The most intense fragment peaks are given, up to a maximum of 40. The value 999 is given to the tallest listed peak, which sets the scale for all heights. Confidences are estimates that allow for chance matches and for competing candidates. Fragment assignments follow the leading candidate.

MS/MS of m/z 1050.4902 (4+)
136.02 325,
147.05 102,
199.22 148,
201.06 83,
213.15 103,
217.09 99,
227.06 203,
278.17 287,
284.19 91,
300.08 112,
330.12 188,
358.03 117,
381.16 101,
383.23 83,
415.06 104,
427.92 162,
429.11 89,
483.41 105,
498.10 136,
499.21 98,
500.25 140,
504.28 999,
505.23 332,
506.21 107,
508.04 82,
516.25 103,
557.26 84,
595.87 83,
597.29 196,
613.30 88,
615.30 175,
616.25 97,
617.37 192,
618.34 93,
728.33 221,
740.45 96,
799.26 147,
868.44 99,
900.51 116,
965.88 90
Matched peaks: none
Top candidate: unknown
Observed mass: 4197.932 Da

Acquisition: The sample material stems from Mus musculus. Data acquired on Orbitrap Fusion Lumos. Fragment m/z values are accurate only to about 0.5.